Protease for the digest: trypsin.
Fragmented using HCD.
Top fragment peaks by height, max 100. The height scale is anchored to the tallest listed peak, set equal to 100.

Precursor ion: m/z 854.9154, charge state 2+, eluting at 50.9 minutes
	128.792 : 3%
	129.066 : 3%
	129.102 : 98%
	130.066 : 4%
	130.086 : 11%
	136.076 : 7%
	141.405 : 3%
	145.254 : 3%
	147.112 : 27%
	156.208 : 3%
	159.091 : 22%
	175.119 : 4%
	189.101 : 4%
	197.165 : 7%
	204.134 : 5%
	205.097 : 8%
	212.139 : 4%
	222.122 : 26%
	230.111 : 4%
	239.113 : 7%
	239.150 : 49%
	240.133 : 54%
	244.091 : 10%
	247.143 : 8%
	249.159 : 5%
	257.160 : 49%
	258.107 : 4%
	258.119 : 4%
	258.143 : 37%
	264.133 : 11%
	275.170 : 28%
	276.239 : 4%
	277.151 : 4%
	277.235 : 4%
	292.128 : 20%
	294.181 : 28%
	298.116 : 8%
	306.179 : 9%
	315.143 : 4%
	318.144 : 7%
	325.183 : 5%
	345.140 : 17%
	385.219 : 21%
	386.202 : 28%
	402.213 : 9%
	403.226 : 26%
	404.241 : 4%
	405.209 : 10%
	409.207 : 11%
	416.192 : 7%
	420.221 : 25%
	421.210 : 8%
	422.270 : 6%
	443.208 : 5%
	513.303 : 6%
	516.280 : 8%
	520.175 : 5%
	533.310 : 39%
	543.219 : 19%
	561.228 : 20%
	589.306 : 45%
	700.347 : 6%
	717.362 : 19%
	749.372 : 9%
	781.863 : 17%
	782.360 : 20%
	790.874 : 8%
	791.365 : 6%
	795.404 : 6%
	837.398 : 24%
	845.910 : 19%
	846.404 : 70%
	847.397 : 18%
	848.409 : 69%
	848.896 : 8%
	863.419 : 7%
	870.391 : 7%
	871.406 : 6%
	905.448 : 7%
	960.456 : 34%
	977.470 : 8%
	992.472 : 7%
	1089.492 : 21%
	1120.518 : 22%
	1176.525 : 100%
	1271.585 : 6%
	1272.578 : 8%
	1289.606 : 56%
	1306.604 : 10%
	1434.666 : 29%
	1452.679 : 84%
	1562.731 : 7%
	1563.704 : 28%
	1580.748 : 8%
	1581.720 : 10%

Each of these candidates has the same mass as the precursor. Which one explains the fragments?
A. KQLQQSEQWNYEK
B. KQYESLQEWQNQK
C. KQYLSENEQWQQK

KQYLSENEQWQQK, candidate C. Matched fragment ions of the b and y series: 7 for A, 13 for B and 24 for C.

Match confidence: 0.99
Fragment assignments:
ion	m/z
y1	147.112
y2	275.170
y3	403.226
y4	589.306
y5	717.362
y6	846.404
y7	960.456
y8	1089.492
y9	1176.525
y10	1289.606
y11	1452.679
y12	1580.748
y12++	790.874
b2	257.160
b3	420.221
b4	533.310
b6	749.372
b7	863.419
b8	992.472
b9	1120.518
b10	1306.604
b11	1434.666
b12	1562.731
b12++	781.863
y1-H2O	129.102
y1-NH3	130.086
y2-NH3	258.143
y3-H2O	385.219
y3-NH3	386.202
y5-NH3	700.347
y10-H2O	1271.585
y10-NH3	1272.578
y12-NH3	1563.704
y12-NH3++	782.360
b2-H2O	239.150
b2-NH3	240.133
b3-H2O	402.213
b4-NH3	516.280
parent-H2O++	845.910
internal EQ-CO	230.111
internal EN	244.091
internal YL-CO	249.159
internal EQ	258.107
internal QY-CO	264.133
internal YL	277.151
internal QY	292.128
internal QW	315.143
internal QYL	405.209
imm Y	136.076
imm W	159.091